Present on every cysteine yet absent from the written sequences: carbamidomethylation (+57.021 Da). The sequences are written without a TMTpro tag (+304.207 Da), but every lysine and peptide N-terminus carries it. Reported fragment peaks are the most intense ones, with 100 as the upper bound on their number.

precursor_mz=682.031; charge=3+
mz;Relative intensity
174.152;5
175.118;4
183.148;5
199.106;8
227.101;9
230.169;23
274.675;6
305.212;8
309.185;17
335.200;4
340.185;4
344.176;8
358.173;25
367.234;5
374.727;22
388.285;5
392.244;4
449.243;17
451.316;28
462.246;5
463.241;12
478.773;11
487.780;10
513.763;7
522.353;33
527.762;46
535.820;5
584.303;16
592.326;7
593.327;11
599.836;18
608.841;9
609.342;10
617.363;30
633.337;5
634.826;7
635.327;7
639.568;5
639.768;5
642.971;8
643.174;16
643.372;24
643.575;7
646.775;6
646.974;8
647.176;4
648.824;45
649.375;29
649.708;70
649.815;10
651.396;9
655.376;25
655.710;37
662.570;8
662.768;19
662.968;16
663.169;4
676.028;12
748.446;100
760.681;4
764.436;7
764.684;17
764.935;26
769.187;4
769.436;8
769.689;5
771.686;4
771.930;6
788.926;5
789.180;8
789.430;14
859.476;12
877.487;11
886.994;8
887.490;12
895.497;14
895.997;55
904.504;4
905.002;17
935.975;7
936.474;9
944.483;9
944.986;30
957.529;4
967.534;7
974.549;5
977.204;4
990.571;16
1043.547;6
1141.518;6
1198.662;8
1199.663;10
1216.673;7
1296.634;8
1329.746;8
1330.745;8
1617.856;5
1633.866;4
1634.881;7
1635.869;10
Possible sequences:
1. SRS(ph)PLELEPEAK [99%]
Cleavages seen: 10 of 11 | Taxon: Homo sapiens | Neutral mass: 2043.071 Da | Residues whose order the peaks leave open: P4-L5
Ions assigned: 451.316: y(1) +K, 522.353: y(2) +A, 651.396: y(3) +E, 748.446: y(4) +P, 374.727: y(4)^2, 877.487: y(5) +E, 990.571: y(6) +L, 1329.746: y(9) +PLE, 392.244: b(1) +S, 274.675: b(2)^2 +R, 358.173: b(3)^2 +S(ph), 463.241: b(5)^2 +PL, 527.762: b(6)^2 +E, 584.303: b(7)^2 +L, 1296.634: b(8) +E, 648.824: b(8)^2, 859.476: y(5)-18, 617.363: b(3)-98, 309.185: b(3)-98^2, 478.773: b(6)-98^2, 1198.662: b(8)-98, 599.836: b(8)-98^2, 649.375: parent-98^3, 676.028: parent-18^3, 340.185: int. PLE, 305.212: whole tag, 1199.663: b(8)-98 M+1, 1330.745: y(9) M+1

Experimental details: Organisms in this study: Homo sapiens and Bos taurus. Conditions of this sample: strain: Expi293; material: cell line tryptic peptides; treatment: pooled quench conditions; extract: phosphopeptide enriched (Zr IMAC); pooled channels: Tris, hydroxylamine, methylamine quench. The peptides come from proteins digested with trypsin. The instrument was Orbitrap Ascend, and the fragmentation method was HCD.